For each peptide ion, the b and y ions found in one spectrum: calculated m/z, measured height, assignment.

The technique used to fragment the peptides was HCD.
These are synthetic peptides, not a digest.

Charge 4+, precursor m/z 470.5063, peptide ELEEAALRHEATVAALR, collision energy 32
175.12[23] = y1
180.12[2] = y3(2+)
215.64[4] = y4(2+)
243.13[5] = b2
265.18[2] = y5(2+)
288.20[23] = y2
359.24[57] = y3
430.28[100] = y4
460.27[3] = y13(3+)
503.28[3] = y14(3+)
525.27[2] = b9(2+)
529.35[26] = y5
562.32[8] = y10(2+)
589.79[2] = b10(2+)
618.86[14] = y11(2+)
625.31[4] = b11(2+)
630.39[26] = y6
654.38[19] = y12(2+)
675.84[2] = b12(2+)
689.90[33] = y13(2+)
701.43[15] = y7
754.42[9] = y14(2+)
818.94[2] = y15(2+)
830.47[4] = y8

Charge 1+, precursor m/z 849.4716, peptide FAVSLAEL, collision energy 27
132.10[5] = y1
219.11[14] = b2
261.14[9] = y2
318.18[20] = b3
332.18[13] = y3
405.21[24] = b4
445.27[16] = y4
518.30[58] = b5
532.30[35] = y5
589.33[89] = b6
631.37[19] = y6
718.38[100] = b7

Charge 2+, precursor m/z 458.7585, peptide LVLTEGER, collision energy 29
175.12[4] = y1
213.16[43] = b2
326.24[2] = b3
352.68[4] = y6(2+)
361.18[11] = y3
490.23[13] = y4
591.27[37] = y5
704.36[100] = y6
803.43[8] = y7

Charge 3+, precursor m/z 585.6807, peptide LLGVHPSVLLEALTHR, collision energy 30
175.12[23] = y1
207.12[5] = y3(2+)
227.18[51] = b2
263.66[4] = y4(2+)
284.20[73] = b3
299.18[15] = y5(2+)
312.18[13] = y2
363.70[6] = y6(2+)
383.27[13] = b4
402.24[6] = b8(2+)
413.23[56] = y3
420.24[11] = y7(2+)
520.32[25] = b5
526.31[51] = y4
597.35[95] = y5
618.36[30] = y11(2+)
686.89[29] = y12(2+)
726.39[100] = y6
764.93[66] = y14(2+)
803.48[55] = b8
821.48[24] = y15(2+)
839.47[43] = y7
916.56[67] = b9
952.56[13] = y8
1029.65[29] = b10
1229.73[6] = b12
1235.71[35] = y11

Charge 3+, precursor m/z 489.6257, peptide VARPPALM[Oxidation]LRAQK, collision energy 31
147.11[62] = y1
171.11[12] = b2
212.64[4] = b4(2+)
261.16[12] = b5(2+)
296.68[19] = b6(2+)
327.21[31] = b3
346.21[4] = y3
353.22[8] = b7(2+)
381.72[8] = y6(2+)
424.27[8] = b4
426.74[12] = b8(2+)
438.26[8] = y7(2+)
502.31[8] = y4
561.33[15] = b10(2+)
570.83[27] = y10(2+)
592.36[100] = b6
615.39[38] = y5
648.88[8] = y11(2+)
660.88[73] = b12(2+)
684.40[46] = y12(2+)
705.44[42] = b7
762.43[27] = y6
852.48[4] = b8
875.51[8] = y7

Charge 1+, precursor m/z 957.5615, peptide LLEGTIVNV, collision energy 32
227.18[62] = b2
232.13[32] = y2
331.20[18] = y3
356.22[26] = b3
413.24[16] = b4
444.28[6] = y4
514.29[100] = b5
627.37[36] = b6
726.44[12] = b7
840.48[4] = b8